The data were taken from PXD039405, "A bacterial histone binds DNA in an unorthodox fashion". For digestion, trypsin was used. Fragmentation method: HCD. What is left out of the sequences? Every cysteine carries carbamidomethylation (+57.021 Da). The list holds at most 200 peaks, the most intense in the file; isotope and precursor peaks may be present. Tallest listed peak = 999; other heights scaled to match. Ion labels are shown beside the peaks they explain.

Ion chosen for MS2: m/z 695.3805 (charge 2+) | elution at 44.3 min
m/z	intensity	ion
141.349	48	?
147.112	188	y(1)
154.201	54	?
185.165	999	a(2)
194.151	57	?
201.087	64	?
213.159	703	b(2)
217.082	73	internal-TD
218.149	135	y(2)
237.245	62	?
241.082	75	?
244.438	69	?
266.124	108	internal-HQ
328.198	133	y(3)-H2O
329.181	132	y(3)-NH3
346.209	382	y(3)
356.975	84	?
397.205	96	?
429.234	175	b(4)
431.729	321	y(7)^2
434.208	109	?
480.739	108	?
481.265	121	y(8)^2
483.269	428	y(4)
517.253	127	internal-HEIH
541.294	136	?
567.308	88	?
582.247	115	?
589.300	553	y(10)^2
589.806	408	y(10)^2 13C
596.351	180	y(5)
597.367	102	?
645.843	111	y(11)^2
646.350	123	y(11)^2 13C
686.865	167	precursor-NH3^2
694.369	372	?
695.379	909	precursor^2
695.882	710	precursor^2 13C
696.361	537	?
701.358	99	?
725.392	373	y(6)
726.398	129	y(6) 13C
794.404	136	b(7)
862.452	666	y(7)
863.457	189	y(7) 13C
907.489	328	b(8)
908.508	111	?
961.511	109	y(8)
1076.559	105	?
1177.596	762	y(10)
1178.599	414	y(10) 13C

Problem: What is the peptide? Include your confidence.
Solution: VITDVHEIHQAK
Estimated confidence: confident

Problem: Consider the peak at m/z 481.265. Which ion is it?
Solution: Peak m/z 481.265 -> y(8)^2: the last 8 residues (VHEIHQAK), charge 2+.

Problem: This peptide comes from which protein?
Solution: 2-dehydro-3-deoxyphosphooctonate aldolase (kdsA, P61653, Bdellovibrio bacteriovorus), residues 96 to 107.